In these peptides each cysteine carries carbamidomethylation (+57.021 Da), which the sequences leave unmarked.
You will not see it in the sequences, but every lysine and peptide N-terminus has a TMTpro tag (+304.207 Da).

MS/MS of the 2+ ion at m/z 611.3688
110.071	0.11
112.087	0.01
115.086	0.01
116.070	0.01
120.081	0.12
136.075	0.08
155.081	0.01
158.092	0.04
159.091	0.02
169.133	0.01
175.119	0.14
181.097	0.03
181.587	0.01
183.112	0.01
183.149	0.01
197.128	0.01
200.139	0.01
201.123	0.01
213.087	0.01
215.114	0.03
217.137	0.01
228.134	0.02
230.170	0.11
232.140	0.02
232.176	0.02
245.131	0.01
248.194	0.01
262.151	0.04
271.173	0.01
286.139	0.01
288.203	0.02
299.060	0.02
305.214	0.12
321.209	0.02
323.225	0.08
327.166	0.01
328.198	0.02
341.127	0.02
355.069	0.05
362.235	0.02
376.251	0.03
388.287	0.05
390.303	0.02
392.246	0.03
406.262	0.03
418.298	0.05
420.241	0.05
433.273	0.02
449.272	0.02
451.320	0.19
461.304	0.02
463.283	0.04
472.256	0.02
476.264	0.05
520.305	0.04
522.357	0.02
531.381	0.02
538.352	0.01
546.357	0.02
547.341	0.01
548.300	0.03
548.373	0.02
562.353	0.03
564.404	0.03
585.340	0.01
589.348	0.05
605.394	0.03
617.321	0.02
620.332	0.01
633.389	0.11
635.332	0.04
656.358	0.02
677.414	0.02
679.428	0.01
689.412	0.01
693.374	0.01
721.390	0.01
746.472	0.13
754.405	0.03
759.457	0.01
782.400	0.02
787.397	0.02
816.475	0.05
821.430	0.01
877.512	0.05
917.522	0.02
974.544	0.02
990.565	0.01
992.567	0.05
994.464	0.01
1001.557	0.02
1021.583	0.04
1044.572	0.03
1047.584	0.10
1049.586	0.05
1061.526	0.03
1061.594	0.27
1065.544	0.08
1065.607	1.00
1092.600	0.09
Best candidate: TGGIIMLGR - confident
Mods: only the fixed ones
Chemical formula: C47[13C]7H97N13[15N]2O14S
Calculated mass: 1220.7236 Da
Precursor mass error: -0.4 ppm
Bonds covered: 8 of 8
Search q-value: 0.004
Stretches of unproven order: none
Annotation: 112.09: imm. R-NH3, 158.09: y_1-NH3, 175.12: y_1, 215.11: y_2-NH3, 232.14: y_2, 305.21: tag ion, 328.20: y_3-NH3, 406.26: b_1, 463.28: b_2, 476.26: y_4, 520.31: b_3, 589.35: y_5, 605.39: a_4, 633.39: b_4, 746.47: b_5, 759.46: y_7, 816.48: y_8, 877.51: b_6

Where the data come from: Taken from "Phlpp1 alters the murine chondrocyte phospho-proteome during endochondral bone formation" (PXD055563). Sample: Mus musculus. Experimental condition: material: chondrocytes; extract: total protein (unenriched); fraction: 02. Proteolysis was carried out with trypsin. Recorded on Orbitrap Fusion Lumos.